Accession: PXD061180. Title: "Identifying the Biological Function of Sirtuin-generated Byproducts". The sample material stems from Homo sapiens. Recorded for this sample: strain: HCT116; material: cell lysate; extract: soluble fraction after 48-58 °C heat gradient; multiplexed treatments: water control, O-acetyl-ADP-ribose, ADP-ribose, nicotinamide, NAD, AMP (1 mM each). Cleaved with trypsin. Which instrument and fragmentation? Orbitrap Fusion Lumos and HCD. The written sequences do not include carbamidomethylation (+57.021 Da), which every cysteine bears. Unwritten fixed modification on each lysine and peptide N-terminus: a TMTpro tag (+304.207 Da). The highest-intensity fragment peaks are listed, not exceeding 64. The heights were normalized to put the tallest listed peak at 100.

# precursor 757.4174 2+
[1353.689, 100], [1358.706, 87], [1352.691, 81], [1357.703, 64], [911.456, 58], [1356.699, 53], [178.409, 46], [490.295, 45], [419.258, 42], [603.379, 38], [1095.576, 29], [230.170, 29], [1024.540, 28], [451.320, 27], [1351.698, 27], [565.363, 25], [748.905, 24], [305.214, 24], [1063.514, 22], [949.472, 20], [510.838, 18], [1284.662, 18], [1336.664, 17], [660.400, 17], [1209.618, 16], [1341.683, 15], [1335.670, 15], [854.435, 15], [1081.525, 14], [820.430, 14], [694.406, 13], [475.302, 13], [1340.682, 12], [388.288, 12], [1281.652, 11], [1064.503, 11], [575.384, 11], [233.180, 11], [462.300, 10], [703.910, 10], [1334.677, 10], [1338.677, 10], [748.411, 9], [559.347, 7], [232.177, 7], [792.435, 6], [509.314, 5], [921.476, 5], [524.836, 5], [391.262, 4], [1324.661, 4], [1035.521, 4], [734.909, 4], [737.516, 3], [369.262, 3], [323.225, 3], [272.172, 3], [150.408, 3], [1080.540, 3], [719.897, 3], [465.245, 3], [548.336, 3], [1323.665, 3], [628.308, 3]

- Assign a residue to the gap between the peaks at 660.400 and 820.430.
  The spacing comes out at 160.030. That corresponds to cysteine (C) with carbamidomethylation, residue mass 160.031.

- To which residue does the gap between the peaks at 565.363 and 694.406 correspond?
  The difference is 129.043, which corresponds to glutamate (E), residue mass 129.043.

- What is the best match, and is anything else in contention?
  NALGCENK - 0.99

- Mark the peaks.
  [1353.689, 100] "?", [1358.706, 87] "?", [1352.691, 81] "?", [1357.703, 64] "?", [911.456, 58] "y(5)", [1356.699, 53] "?", [178.409, 46] "?", [490.295, 45] "b(2)", [419.258, 42] "b(1)", [603.379, 38] "b(3)", [1095.576, 29] "y(7)", [230.170, 29] "?", [1024.540, 28] "y(6)", [451.320, 27] "y(1)", [1351.698, 27] "?", [565.363, 25] "y(2)", [748.905, 24] "precursor-NH3++", [305.214, 24] "cleaved tag", [1063.514, 22] "b(7)", [949.472, 20] "b(6)", [510.838, 18] "?", [1284.662, 18] "?", [1336.664, 17] "?", [660.400, 17] "b(4)", [1209.618, 16] "?", [1341.683, 15] "?", [1335.670, 15] "?", [854.435, 15] "y(4)", [1081.525, 14] "?", [820.430, 14] "b(5)", [694.406, 13] "y(3)", [475.302, 13] "?", [1340.682, 12] "?", [388.288, 12] "?", [1281.652, 11] "?", [1064.503, 11] "?", [575.384, 11] "a(3)", [233.180, 11] "?", [462.300, 10] "a(2)", [703.910, 10] "?", [1334.677, 10] "?", [1338.677, 10] "?", [748.411, 9] "precursor-H2O++", [559.347, 7] "?", [232.177, 7] "?", [792.435, 6] "a(5)", [509.314, 5] "?", [921.476, 5] "a(6)", [524.836, 5] "?", [391.262, 4] "a(1)", [1324.661, 4] "?", [1035.521, 4] "a(7)", [734.909, 4] "?", [737.516, 3] "?", [369.262, 3] "?", [323.225, 3] "?", [272.172, 3] "?", [150.408, 3] "?", [1080.540, 3] "?", [719.897, 3] "?", [465.245, 3] "?", [548.336, 3] "y(2)-NH3", [1323.665, 3] "?", [628.308, 3] "?"

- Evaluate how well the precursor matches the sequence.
  The m/z should be 757.4181 in theory, so the error is -0.9 ppm.

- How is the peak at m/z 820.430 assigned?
  At m/z 820.430 the ion is b(5), which denotes the first 5 residues (NALGC), charge 1+.

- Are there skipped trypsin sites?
  None were missed.

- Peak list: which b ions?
  b1, b2, b3, b4, b5, b6 and b7.